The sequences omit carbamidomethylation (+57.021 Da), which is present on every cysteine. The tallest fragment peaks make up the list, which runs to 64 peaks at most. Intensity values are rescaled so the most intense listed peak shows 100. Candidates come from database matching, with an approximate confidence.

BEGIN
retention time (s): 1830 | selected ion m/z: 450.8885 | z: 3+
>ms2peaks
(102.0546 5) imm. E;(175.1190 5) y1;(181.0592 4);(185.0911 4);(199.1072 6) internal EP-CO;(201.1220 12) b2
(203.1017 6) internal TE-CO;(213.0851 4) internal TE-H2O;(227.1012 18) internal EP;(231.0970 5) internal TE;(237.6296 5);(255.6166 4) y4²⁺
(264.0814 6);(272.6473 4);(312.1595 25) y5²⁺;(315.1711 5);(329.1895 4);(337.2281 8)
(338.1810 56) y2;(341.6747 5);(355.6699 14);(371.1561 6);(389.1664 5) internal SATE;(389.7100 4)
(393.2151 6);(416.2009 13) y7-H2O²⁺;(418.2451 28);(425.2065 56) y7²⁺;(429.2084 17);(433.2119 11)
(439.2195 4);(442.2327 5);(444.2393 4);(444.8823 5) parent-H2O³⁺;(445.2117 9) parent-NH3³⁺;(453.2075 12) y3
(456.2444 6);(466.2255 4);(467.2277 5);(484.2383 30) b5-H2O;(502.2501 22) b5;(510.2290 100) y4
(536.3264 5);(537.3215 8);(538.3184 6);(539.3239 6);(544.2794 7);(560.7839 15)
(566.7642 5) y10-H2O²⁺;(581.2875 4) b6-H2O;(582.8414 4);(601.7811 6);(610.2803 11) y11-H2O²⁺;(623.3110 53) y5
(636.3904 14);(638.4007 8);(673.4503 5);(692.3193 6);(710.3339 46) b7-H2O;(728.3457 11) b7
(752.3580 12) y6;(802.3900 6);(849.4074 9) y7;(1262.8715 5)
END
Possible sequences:
1. LSATEPELGDYR (99%)
Modified residues: none
Molecular formula: C58H91N15O22
Matched intensity: 68%
Observed mass: 1349.644 Da
Order not shown by the fragments: L1-S2, A3-E5

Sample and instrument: The sample: run type: standard. Fragmentation used: HCD. The sample consists of synthetic peptides.